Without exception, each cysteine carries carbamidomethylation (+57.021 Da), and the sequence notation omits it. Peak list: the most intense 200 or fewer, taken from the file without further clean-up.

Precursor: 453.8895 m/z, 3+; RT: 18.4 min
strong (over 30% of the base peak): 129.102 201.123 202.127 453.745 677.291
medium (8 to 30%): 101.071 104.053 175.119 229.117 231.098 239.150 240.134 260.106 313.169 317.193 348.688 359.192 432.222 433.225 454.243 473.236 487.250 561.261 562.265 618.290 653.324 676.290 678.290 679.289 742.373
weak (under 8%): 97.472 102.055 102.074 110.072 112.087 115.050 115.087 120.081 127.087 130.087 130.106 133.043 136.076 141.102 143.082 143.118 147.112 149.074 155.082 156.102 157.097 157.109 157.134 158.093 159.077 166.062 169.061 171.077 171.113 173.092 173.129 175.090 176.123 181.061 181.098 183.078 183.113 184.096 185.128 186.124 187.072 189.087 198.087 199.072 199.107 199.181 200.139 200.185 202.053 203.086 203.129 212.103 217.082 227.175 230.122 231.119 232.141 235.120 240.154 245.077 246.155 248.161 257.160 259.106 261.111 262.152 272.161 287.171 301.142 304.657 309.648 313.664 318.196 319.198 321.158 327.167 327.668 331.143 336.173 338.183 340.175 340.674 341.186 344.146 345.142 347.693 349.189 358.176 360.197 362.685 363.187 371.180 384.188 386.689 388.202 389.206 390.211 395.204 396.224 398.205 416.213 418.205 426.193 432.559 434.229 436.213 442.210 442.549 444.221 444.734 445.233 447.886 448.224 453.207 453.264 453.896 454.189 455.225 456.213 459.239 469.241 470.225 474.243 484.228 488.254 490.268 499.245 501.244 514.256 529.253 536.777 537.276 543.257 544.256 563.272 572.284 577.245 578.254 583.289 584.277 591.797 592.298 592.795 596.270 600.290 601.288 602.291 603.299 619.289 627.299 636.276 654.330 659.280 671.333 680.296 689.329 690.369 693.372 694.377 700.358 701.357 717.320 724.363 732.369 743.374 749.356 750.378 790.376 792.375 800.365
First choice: KTDAGPTAMQKPD (confident, 99%)
Mods: none
Backbone bonds with an ion: 9 of 12
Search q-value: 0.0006
Observed mass: 1358.647 Da
Marked peaks:
231.098  y2
359.192  y3
487.250  y4
618.290  y5
309.648  y5^2
689.329  y6
790.376  y7
444.221  y8^2
173.092  b3^2
416.213  b4
473.236  b5
671.333  b7
336.173  b7^2
742.373  b8
501.244  b10^2
341.186  y3-H2O
469.241  y4-H2O
470.225  y4-NH3
235.120  y4-H2O^2
386.689  y7-H2O^2
499.245  y10-H2O^2
327.167  b3-H2O
398.205  b4-H2O
456.213  b5-NH3
653.324  b7-H2O
724.363  b8-H2O
362.685  b8-H2O^2
447.886  precursor-H2O^3
331.143  internal AMQ
345.142  internal TDAG
388.202  internal MQK
459.239  internal AMQK
101.071  Imm-Q
104.053  Imm-M
102.074  Imm-Q isotope
360.197  y3 isotope
363.187  b8-H2O^2 isotope
389.206  internal MQK isotope
448.224  precursor-H2O^3 isotope
474.243  b5 isotope
488.254  y4 isotope
619.289  y5 isotope
654.330  b7-H2O isotope
743.374  b8 isotope

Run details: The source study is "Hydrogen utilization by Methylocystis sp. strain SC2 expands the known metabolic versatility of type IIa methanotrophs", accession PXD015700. Sample from Methylocystis hydrogenophila. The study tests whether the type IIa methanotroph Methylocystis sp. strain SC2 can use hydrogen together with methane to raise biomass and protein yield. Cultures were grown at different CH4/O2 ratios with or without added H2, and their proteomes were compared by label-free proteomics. Recorded for this sample: strain: SC2; material: cells. For digestion, trypsin was used. The measurements were made on Q Exactive.